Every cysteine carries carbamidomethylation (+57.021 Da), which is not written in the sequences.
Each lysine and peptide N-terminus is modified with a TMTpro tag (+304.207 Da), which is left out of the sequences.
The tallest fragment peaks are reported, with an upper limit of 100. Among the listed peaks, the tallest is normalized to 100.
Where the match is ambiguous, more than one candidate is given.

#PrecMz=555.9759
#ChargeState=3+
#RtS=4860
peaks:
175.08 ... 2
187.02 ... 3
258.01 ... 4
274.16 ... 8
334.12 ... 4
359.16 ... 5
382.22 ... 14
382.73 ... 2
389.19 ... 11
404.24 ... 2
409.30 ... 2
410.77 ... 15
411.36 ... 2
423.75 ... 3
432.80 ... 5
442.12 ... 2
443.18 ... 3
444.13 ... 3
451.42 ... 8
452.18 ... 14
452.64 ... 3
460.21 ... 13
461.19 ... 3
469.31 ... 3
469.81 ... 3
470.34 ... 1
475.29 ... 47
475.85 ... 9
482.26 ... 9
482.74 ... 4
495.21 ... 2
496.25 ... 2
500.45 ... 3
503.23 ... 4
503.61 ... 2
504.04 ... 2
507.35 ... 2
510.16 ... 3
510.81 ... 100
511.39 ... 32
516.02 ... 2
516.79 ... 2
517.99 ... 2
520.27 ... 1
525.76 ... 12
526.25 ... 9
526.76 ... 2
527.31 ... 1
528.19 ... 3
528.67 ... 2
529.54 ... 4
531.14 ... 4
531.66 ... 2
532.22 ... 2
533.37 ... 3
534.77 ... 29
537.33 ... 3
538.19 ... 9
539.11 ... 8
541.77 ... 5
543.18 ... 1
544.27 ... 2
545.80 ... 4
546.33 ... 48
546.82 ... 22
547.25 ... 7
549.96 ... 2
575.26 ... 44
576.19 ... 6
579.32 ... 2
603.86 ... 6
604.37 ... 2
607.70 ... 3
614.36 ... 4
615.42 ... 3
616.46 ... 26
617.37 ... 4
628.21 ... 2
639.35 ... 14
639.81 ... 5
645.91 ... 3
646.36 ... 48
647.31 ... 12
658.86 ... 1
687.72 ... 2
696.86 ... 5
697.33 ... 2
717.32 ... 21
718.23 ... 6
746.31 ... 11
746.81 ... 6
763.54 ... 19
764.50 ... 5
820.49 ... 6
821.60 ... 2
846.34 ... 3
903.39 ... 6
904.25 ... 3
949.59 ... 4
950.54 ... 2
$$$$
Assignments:
175.08,y1
274.16,y2
359.16,y7 2+
382.22,b4 2+
389.19,y3
410.77,b5 2+
423.75,y8 2+
452.18,y9 2+
460.21,y4
461.19,y4 13C
475.29,a2 or b6 2+
510.81,b7 2+
525.76,y10 2+
546.33,b8 2+
575.26,y5
576.19,y5 13C
603.86,b9 2+
616.46,b3
617.37,b3 13C
639.35,b10 2+
646.36,y6
647.31,y6 13C
696.86,b11 2+
717.32,y7
718.23,y7 13C
746.31,b12 2+
763.54,b4
764.50,b4 13C
820.49,b5
821.60,b5 13C
846.34,y8
903.39,y9
904.25,y9 13C
949.59,b6
950.54,b6 13C
Ranking: {"VVLFGEAADADVR": "99%"}
Theoretical neutral mass: 1664.9058 Da | Share of listed intensity explained: 65% | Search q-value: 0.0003 | From protein: UDP-N-acetylmuramoyl-tripeptide--D-alanyl-D-alanine ligase (murF, A0A291Q6E9) | Order not shown by the fragments: V1-L3

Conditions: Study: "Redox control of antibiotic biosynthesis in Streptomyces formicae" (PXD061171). Sample origin: Streptomyces formicae. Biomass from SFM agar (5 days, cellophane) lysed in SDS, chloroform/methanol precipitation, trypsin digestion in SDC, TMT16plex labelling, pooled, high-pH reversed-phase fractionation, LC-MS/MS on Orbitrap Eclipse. The sample: material: whole-cell biomass; medium: SFM agar; time: 5 days growth. Protein digestion was performed with trypsin. Precursors were fragmented using CID; instrument: Orbitrap Eclipse. Fragments were measured at unit resolution, so match them within 0.5 m/z.